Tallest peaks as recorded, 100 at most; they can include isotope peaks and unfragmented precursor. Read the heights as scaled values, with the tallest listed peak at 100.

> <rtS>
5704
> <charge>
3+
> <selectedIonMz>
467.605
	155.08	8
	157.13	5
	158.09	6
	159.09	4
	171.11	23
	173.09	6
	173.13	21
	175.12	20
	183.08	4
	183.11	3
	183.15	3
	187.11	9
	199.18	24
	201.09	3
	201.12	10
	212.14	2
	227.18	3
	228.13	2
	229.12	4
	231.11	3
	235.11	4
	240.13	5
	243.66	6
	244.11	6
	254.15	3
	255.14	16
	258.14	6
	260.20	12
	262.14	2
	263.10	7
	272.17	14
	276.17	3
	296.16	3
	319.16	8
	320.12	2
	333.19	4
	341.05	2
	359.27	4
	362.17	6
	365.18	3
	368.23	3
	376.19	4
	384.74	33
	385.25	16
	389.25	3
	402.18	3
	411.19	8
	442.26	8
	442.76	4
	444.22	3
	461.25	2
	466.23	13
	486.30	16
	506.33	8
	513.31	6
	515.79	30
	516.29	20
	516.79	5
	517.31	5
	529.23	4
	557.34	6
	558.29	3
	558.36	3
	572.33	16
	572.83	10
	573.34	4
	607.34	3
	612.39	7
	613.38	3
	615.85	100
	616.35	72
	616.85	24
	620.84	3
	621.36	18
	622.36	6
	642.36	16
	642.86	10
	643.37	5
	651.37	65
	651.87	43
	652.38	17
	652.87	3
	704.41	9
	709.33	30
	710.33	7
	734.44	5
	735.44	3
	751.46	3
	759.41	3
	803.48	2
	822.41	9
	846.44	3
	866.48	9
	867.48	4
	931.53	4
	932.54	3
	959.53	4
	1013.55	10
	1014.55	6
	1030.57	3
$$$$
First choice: VASLFDRVQLPR
Confidence in the match: 99%
Modified residues: none
Cleavages seen: 10 of 11
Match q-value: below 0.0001
Organism: Ruegeria pomeroyi
Neutral mass: 1399.793 Da
Identified fragments:
175.12 → y1
272.17 → y2
513.31 → y4
612.39 → y5
384.74 → y6++
442.26 → y7++
515.79 → y8++
572.33 → y9++
615.85 → y10++
651.37 → y11++
171.11 → b2
258.14 → b3
158.09 → y1-NH3
255.14 → y2-NH3
368.23 → y3-NH3
751.46 → y6-NH3
866.48 → y7-NH3
1013.55 → y8-NH3
642.36 → y11-H2O++
240.13 → b3-H2O
173.13 → int(SL-CO)
183.11 → int(SL-H2O)
201.12 → int(SL)
228.13 → int(VQ)
235.11 → int(FD-CO)
263.10 → int(FD)
376.19 → int(LFD)
385.25 → y6++ isotope
442.76 → y7++ isotope
516.29 → y8++ isotope
516.79 → y8++ 2nd isotope
572.83 → y9++ isotope
573.34 → y9++ 2nd isotope
613.38 → y5 isotope
616.35 → y10++ isotope
616.85 → y10++ 2nd isotope
642.86 → y11-H2O++ isotope
643.37 → y11-H2O++ 2nd isotope
651.87 → y11++ isotope
652.38 → y11++ 2nd isotope
867.48 → y7-NH3 isotope
1014.55 → y8-NH3 isotope
Probable co-eluting peptide: EALDFVLK (2+, m/z 467.77): b2 201.09, y2 260.20, y3 359.27, y4 506.33, y5 621.36, y6 734.44

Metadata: Species listed for the study: Alteromonas macleodii and Ruegeria pomeroyi DSS-3. Conditions of this sample: strain: DSS-3; material: cells; medium: acetate. The digestion used trypsin. MS used: Orbitrap Fusion.